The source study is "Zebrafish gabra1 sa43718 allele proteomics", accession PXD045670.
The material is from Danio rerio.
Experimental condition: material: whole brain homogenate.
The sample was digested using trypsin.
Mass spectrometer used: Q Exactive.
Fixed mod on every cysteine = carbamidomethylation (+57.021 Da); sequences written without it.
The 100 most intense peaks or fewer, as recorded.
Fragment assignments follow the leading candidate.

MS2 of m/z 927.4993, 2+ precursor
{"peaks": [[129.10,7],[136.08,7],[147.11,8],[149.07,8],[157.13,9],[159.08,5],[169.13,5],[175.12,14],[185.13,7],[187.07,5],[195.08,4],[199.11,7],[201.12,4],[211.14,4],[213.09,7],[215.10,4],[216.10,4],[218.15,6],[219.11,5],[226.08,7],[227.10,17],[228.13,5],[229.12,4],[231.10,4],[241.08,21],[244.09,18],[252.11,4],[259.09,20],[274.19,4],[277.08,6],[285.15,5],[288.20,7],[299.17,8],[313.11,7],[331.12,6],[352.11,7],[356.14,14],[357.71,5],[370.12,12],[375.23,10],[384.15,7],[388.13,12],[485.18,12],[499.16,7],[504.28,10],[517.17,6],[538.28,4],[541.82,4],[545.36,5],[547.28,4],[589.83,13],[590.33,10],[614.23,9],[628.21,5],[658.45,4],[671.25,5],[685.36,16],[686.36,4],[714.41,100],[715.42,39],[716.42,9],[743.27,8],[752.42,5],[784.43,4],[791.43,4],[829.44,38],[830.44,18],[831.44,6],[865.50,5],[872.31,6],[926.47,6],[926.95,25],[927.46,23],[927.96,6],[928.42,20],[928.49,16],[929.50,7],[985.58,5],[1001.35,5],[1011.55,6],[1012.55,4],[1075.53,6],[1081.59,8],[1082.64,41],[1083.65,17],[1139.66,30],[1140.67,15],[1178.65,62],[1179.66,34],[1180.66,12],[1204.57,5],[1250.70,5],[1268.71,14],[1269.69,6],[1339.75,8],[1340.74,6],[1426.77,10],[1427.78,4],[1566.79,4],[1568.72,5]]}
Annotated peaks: 129.10 is y1-H2O | 147.11 is y1 | 157.13 is a2 | 185.13 is b2 | 201.12 is y2-NH3 | 218.15 is y2 | 299.17 is b3 | 541.82 is y10^2 | 545.36 is y5 | 658.45 is y6 | 1082.64 is y10 | 1083.65 is y10+i | 1139.66 is y11 | 1140.67 is y11+i | 1250.70 is y12-H2O | 1268.71 is y12 | 1339.75 is y13 | 1426.77 is y14 | 1427.78 is y14+i
Top candidate: AINESAEGPPTELTILAK [99%]
Mods: none
Elemental formula: C81H136N20O29
Precursor error: +3.1 ppm
Bond coverage: 11 of 17
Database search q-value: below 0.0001
Organism: Danio rerio
Likely co-fragmented peptide: VGINYQPPTVVPGGDLAR (2+), giving 175.12 is y1 | 547.28 is b5 | 685.36 is y7 | 784.43 is y8 | 1081.59 is y11 | 1178.65 is y12